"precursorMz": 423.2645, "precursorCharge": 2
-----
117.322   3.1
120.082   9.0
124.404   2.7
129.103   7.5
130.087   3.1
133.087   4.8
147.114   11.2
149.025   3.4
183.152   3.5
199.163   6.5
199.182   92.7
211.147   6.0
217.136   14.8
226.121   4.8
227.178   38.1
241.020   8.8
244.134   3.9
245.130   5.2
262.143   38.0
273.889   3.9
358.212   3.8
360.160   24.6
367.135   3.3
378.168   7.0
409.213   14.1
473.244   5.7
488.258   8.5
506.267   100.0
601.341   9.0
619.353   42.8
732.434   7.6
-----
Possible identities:
  IIIPFDK (99%)
Mods: none
Chemical formula: C42H68N8O10
Precursor error: +10.2 ppm
Backbone bonds with an ion: 6 of 6
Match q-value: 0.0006
Precursor neutral mass: 844.514 Da
Order taken from the database: none
Fragment matches: y1 at 147.11; y2 at 262.14; y3 at 409.21; y4 at 506.27; y5 at 619.35; y6 at 732.43; b2 at 227.18; y1-H2O at 129.10; y1-NH3 at 130.09; y2-H2O at 244.13; y4-H2O at 488.26; y5-H2O at 601.34; y6-NH3++ at 358.21; a2 at 199.18; internal-IP-CO at 183.15; internal-IP at 211.15; internal-PF-CO at 217.14; internal-PF at 245.13; internal-PFD at 360.16; internal-IPFD at 473.24; F immonium at 120.08

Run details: Proteolysis: trypsin. Spectra from Orbitrap Fusion, fragmentation method HCD.